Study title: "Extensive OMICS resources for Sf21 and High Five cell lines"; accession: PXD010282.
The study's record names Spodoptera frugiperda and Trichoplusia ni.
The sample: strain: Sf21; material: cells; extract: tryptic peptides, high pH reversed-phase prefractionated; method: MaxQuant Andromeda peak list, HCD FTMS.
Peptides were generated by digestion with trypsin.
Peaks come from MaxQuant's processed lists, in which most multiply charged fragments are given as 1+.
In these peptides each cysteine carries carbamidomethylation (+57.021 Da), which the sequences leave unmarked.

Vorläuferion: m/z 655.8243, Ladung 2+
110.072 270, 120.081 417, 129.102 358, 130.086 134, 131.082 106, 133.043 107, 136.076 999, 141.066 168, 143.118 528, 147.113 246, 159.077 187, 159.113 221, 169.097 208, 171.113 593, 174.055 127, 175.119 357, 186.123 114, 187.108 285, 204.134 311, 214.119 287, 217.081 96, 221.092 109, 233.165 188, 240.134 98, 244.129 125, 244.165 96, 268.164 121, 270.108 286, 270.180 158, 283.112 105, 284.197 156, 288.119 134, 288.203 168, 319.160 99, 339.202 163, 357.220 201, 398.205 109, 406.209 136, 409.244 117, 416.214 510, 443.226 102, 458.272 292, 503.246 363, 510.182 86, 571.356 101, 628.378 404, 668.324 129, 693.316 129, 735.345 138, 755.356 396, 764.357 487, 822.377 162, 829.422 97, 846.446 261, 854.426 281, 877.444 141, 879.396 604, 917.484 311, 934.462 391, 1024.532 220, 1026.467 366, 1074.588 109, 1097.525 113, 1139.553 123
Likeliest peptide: GGVYGIAW[Trp->Kynurenin]SPDGK
Reliability: good
Mods: oxidation to kynurenine on W8; Error: +2.9 ppm; Share of listed intensity explained: 36%; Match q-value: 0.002; Measured neutral mass: 1309.634 Da; Order not fixed by the main ion series: G1-V3
Interpreted peaks: 147.113 (y1+ +K); 204.134 (y2+ +G); 319.160 (y3+ +D); 416.214 (y4+ +P); 503.246 (y5+ +S); 693.316 (y6+ +W[Trp->Kynurenin]); 764.357 (y7+ +A); 877.444 (y8+ +I); 934.462 (y9+ +G); 1097.525 (y10+ +Y); 214.119 (b3+ +GGV); 129.102 (y1-H2O+); 130.086 (y1-NH3+); 187.108 (y2-NH3+); 398.205 (y4-H2O+); 186.123 (a3+); 270.108 (int PDG); 136.076 (imm Y)